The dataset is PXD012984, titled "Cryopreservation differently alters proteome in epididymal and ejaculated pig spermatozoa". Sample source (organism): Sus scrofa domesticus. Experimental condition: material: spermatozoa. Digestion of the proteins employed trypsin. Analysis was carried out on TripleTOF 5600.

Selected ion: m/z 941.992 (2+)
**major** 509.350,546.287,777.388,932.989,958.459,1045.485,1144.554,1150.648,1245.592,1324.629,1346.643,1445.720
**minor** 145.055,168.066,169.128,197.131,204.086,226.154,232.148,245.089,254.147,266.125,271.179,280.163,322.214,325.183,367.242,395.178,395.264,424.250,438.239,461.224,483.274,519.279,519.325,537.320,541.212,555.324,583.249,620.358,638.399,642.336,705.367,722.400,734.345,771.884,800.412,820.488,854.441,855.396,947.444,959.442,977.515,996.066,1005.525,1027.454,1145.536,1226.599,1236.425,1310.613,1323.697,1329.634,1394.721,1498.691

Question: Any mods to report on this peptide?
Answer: None to report.

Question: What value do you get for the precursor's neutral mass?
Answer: From (m/z − 1.00728) × 2 we get 1881.969 Da.

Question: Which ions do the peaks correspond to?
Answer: y4+ = 546.287, y8+ = 958.459, y9+ +S = 1045.485, y10+ +V = 1144.554, y11+ +T = 1245.592, y12+ +T = 1346.643, y13+ +V = 1445.720, y14++ +P = 771.884, y15++ +G = 800.412, b7+ = 638.399, y2-NH3+ = 271.179, y9-H2O+ = 1027.454, y12-NH3+ = 1329.634, b6-H2O+ = 519.325, b9-H2O+ = 820.488, precursor-H2O++ = 932.989, internal PV = 197.131

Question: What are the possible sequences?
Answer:
1. LGIGPVTTVSPAEDEELR, 99%

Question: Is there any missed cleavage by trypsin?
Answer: No missed sites.